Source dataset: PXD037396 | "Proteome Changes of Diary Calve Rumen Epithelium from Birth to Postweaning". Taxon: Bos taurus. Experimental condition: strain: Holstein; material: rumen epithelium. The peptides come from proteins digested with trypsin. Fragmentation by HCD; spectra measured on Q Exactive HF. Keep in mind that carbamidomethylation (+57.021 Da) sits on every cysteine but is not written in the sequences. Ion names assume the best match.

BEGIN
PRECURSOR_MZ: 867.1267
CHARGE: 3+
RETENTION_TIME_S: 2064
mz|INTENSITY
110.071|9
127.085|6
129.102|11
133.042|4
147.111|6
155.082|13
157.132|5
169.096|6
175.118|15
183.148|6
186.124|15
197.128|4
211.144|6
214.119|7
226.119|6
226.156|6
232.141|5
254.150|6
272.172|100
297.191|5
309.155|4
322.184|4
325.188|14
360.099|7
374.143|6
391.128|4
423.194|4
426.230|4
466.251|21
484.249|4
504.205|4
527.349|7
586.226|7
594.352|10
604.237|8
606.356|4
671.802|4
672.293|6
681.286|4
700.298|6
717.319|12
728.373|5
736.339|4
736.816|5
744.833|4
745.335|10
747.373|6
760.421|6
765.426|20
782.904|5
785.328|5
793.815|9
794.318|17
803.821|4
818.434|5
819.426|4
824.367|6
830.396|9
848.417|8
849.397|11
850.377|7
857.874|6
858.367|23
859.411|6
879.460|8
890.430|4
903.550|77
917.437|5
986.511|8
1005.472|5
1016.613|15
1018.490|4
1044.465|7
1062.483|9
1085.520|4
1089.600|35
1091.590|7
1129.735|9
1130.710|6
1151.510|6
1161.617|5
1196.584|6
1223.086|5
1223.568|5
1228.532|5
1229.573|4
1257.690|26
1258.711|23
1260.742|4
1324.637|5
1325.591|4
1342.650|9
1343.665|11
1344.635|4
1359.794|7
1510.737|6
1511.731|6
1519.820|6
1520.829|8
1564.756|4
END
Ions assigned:
m/z 175.118: y1
m/z 272.172: y2
m/z 484.249: y4
m/z 765.426: y7
m/z 879.460: y8
m/z 1089.600: y10
m/z 1257.690: y12
m/z 155.082: b2
m/z 254.150: b3
m/z 325.188: b4
m/z 426.230: b5
m/z 747.373: b8
m/z 848.417: b9
m/z 1342.650: b14
m/z 1510.737: b16
m/z 819.426: y16-NH3²⁺
m/z 986.511: y19-H2O²⁺
m/z 1196.584: b13-H2O
m/z 127.085: a2
m/z 226.156: a3
m/z 297.191: a4
m/z 423.194: int(TPSH)
m/z 606.356: int(PLNPLA)
m/z 110.071: imm H
m/z 1343.665: b14 iso1
m/z 1511.731: b16 iso1
Putative peptide: GPVATPSHTPAPTQPAPLNPLAPDPR, 99%
Elemental formula: C116H183N33O35
Calculated monoisotopic mass: 2598.3554 Da
Precursor error: +1.1 ppm
Backbone bonds with an ion: 13 of 25
From protein: Coiled-coil and C2 domain-containing protein 1A (CC2D1A, A0AAA9S628)
Organism: Bos taurus
Measured neutral mass: 2598.358 Da